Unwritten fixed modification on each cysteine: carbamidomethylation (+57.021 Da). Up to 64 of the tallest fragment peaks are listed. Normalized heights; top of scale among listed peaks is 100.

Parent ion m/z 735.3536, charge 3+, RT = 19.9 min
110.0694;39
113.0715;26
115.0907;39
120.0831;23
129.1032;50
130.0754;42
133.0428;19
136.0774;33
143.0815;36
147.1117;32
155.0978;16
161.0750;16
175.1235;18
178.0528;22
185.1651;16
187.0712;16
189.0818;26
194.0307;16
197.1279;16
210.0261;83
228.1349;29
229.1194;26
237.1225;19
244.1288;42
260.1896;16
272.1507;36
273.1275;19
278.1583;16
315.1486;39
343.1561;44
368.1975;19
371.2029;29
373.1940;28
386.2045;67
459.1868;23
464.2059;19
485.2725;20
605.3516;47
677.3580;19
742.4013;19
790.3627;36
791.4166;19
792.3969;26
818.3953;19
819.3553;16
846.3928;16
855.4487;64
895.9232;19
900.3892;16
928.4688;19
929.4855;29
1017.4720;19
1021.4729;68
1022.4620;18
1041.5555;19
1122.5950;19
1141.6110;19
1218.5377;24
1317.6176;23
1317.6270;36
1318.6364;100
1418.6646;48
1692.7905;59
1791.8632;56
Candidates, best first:
1. AADGVVLCTPEYHNAMSGALK (very likely)
Modified residues: only the fixed ones
Elemental formula: C94H150N26O31S2
Calculated monoisotopic mass: 2203.0402 Da
Intensity explained: 22%
Cleavages seen: 9 of 20
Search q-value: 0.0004
Residues whose order the peaks leave open: D3-V5, L7-C8, P10-Y12, A15-L20
Identified fragments:
147.1117	y1 +K
677.3580	y7
791.4166	y8 +N
928.4688	y9 +H
1317.6270	y12 +PEY
1418.6646	y13 +T
846.3928	y15^2 +LC
895.9232	y16^2 +V
143.0815	b2 +AA
129.1032	y1-18
1022.4620	y19-18^2
900.3892	b17-17^2
110.0694	H immonium
133.0428	C(cam) immonium
136.0774	Y immonium

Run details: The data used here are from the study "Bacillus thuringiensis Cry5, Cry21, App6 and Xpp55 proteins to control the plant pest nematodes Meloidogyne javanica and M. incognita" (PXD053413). This sample is of Bacillus thuringiensis origin. Protease: trypsin. Instrument | TripleTOF 6600.